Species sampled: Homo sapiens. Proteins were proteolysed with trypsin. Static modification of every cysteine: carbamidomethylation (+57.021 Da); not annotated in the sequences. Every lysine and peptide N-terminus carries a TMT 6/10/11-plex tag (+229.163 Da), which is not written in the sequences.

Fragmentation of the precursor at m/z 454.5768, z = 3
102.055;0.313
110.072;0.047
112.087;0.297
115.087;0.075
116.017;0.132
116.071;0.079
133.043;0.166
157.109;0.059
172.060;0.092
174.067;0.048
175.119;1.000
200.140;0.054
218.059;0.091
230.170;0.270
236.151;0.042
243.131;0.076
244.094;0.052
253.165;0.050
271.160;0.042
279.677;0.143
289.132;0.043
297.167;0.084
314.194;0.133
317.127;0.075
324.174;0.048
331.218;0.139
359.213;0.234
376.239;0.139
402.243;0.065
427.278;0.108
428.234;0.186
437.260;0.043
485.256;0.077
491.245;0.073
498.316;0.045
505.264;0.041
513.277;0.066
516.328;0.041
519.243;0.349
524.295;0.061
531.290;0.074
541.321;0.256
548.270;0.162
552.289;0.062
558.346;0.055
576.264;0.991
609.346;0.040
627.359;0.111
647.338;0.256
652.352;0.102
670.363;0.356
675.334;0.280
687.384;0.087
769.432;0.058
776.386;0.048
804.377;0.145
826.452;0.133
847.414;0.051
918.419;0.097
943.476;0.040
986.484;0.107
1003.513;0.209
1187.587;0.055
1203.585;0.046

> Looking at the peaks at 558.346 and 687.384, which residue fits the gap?
Gap 129.038: glutamate (E), residue mass 129.043.

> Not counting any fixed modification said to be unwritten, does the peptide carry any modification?
Nope.

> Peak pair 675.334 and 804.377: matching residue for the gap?
Gap of 129.043 observed, consistent with residue mass 129.043 for glutamate (E).

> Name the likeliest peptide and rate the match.
#1 ECGVENIRR, probability 99%

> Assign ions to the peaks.
175.119 -> y1, 331.218 -> y2, 558.346 -> y4, 279.677 -> y4 2+, 687.384 -> y5, 1003.513 -> y8, 359.213 -> b1, 519.243 -> b2, 576.264 -> b3, 675.334 -> b4, 804.377 -> b5, 918.419 -> b6, 157.109 -> y1-H2O, 314.194 -> y2-NH3, 427.278 -> y3-NH3, 541.321 -> y4-NH3, 271.160 -> y4-NH3 2+, 670.363 -> y5-NH3, 769.432 -> y6-NH3, 826.452 -> y7-NH3, 986.484 -> y8-NH3, 491.245 -> a2, 548.270 -> a3, 647.338 -> a4, 776.386 -> a5, 218.059 -> int(CG), 244.094 -> int(EN), 317.127 -> int(CGV), 513.277 -> int(ENIR), 102.055 -> Imm-E, 112.087 -> Imm-R-NH3, 133.043 -> Imm-C(cam), 230.170 -> tag ion

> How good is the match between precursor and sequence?
With a calculated m/z of 454.5768, the error comes to +0.1 ppm.

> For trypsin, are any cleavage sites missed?
Cleavage did not occur after R8; the total is 1.